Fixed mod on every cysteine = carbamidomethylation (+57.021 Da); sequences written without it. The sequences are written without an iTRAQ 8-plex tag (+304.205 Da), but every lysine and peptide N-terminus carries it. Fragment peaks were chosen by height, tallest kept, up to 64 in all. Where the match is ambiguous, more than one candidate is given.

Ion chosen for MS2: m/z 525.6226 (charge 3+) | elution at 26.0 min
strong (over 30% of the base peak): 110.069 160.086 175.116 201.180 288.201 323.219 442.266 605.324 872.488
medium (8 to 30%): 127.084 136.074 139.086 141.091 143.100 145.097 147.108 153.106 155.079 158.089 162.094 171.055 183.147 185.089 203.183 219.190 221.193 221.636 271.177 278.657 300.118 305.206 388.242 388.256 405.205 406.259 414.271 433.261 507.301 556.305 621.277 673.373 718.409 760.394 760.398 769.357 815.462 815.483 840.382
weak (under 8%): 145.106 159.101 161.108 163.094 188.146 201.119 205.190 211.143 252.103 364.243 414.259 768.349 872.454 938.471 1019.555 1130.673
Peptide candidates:
* HNFGPITTDIR (99%)
Precursor error: -3.8 ppm; Explained intensity: 46%; Bond coverage: 8 of 10; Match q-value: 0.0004; From protein: Mitochondrial peptide methionine sulfoxide reductase (Msra, Q9D6Y7); Species: Mus musculus
Annotated peaks: y2 288.20; H immonium 110.07; y1 175.12; y8 872.49; b1 442.27; y5 605.32; y7 815.46; b2 2+ 278.66; b1 2+ 221.64; int PI-CO 183.15; y1-NH3 158.09; a1 414.27; y6 718.41; b4 760.40; y2-NH3 271.18; b2 556.31; int GP 155.08; int GP-CO 127.08; y9 1019.56; int PI 211.14

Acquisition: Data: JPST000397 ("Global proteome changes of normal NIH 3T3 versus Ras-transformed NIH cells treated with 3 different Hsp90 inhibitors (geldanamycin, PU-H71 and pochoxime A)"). Material from Mus musculus was analysed. Cell pellets after 24 h inhibitor or DMSO treatment; tryptic digestion, iTRAQ 8-plex labelling, peptide fractionation, LC-MS/MS on TripleTOF 5600, quantification with ProteinPilot. Sample details: material: cultured fibroblast cells; time: 24 h treatment; medium: DMEM with 10% fetal bovine serum; mixed in run: normal NIH-3T3 and Ras-transformed NIH-3T3 cells treated with vehicle (DMSO), geldanamycin, PU-H71 or pochoxime A. The proteins were cleaved with trypsin. Tandem mass spectra were obtained on TripleTOF 5600.